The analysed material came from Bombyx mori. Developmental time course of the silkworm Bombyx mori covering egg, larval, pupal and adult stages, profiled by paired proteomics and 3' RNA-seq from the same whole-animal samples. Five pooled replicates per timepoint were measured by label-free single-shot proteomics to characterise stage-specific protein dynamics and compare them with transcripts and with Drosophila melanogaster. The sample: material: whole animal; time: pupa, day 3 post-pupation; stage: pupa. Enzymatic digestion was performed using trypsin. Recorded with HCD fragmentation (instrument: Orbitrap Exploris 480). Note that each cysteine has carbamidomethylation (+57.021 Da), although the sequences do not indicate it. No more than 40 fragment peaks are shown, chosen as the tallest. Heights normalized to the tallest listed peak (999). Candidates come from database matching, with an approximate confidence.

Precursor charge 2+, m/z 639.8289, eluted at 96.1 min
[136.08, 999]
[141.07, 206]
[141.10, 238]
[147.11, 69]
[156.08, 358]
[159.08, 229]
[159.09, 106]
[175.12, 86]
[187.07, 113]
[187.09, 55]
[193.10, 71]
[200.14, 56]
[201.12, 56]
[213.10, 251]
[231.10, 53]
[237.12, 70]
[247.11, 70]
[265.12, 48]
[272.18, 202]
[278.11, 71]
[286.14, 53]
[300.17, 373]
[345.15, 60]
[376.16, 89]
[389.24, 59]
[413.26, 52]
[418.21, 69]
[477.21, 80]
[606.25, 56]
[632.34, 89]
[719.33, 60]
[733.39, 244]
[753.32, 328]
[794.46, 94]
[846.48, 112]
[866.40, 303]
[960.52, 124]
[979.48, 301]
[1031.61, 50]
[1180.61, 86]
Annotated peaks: 175.12 y_1 +R, 418.21 y_3 +EN, 753.32 y_6 +GYD, 866.40 y_7 +I, 979.48 y_8 +L, 300.17 b_2 +LW, 413.26 b_3 +L, 272.18 a_2, 136.08 immonium Y, 159.09 immonium W
Best hit: LWLIGYDENR - 99%
Modifications: none
Formula: C59H87N15O17
Theoretical neutral mass: 1277.6404 Da
Mass error: +2.2 ppm
Matched intensity: 46%
Cleavages seen: 5 of 9
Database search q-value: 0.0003
Source protein: Ubiquitin-like-conjugating enzyme ATG3 (100216351, B7TYK4)
Residues: 223-232
Organism: Bombyx mori
Order not fixed by the main ion series: L1-W2, G5-D7, E8-N9
Apparently also in the isolation window: GEYTENLDKFLETYGH (3+), giving 156.08 y_1, 187.07 b_2, 213.10 y_2, 376.16 y_3, 477.21 y_4, 606.25 y_5, 719.33 y_6